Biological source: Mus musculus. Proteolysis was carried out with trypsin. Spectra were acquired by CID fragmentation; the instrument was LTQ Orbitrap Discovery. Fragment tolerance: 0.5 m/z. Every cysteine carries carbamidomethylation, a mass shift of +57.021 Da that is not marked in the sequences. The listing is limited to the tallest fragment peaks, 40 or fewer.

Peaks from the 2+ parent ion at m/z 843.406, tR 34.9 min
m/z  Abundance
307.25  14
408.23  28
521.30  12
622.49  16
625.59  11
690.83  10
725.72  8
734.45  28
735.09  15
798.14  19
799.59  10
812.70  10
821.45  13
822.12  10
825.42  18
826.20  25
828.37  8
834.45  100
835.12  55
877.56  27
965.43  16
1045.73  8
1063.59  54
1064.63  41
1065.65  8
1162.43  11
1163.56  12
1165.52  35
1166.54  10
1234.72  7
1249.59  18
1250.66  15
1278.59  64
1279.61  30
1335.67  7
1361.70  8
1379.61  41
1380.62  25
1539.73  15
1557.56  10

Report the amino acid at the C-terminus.
Lysine (K).

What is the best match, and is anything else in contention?
SMSMSVGERVTLTCK (confidence 99%)

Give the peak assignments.
y(2) 307.25, y(3) 408.23, y(4) 521.30, y(5) 622.49, y(11)^2 625.59, y(12)^2 or b(13)^2 690.83, y(13)^2 734.45, parent-H2O^2 834.45, y(7) 877.56, b(9) 965.43, y(9) 1063.59, y(9) M+1 1064.63, b(11) 1165.52, b(11) M+1 1166.54, y(11) 1249.59, y(11) M+1 1250.66, b(12) 1278.59, b(12) M+1 1279.61, b(13)-H2O 1361.70, b(13) 1379.61, b(13) M+1 1380.62, b(14) 1539.73